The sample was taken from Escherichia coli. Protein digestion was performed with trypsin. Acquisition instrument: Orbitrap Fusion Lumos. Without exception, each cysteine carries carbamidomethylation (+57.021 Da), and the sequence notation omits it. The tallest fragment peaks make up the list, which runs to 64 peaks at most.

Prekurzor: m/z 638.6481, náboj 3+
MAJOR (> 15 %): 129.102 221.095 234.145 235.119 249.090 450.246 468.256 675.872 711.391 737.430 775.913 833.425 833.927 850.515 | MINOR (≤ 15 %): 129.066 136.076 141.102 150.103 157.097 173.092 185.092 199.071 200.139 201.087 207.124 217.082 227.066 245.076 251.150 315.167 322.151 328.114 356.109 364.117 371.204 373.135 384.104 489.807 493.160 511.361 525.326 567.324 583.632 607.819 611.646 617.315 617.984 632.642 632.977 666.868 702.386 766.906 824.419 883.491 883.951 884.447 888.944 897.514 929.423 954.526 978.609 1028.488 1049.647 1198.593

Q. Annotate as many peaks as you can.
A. {"y2 +SK": 234.145, "y3 +H": 371.204, "y4 +P": 468.256, "y5 +V": 567.324, "y7 +VA": 737.430, "y8 +L": 850.515, "y9 +K": 978.609, "y9++": 489.807, "y10 +A": 1049.647, "y10++": 525.326, "y13++ +GED": 675.872, "y14++ +A": 711.391, "y15++ +E": 775.913, "y16++ +D": 833.425, "y17++ +T": 883.951, "b2 +M(ox)T": 249.090, "b3 +D": 364.117, "b4 +E": 493.160, "y1-H2O": 129.102, "y4-H2O": 450.246, "y13-H2O++": 666.868, "y14-H2O++": 702.386, "y15-H2O++": 766.906, "y16-H2O++": 824.419, "b2-CH4SO": 185.092, "a2": 221.095, "parent-CH4SO+++": 617.315, "parent-H2O+++": 632.642, "parent-NH3+++": 632.977, "int(AG)": 129.066, "int(EA-CO)": 173.092, "int(TD-H2O)": 199.071, "int(AK)": 200.139, "int(EA)": 201.087, "int(PH-CO)": 207.124, "int(TD)": 217.082, "int(DE-H2O)": 227.066, "int(PH)": 235.119, "int(DE)": 245.076, "int(DAK)": 315.167, "int(PHS)": 322.151, "int(DEAG)": 373.135, "y16++ isotope": 833.927, "y17++ isotope": 884.447}

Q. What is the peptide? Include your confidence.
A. M(ox)TDEAGEDAKLVAVPHSK - 99%

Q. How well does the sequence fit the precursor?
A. Calc. m/z 638.6473, error +1.3 ppm.

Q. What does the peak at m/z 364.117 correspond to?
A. You are looking at b3 at m/z 364.117, which corresponds to the first 3 residues (MTD), charge 1+.

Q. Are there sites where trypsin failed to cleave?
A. n = 1; after K10.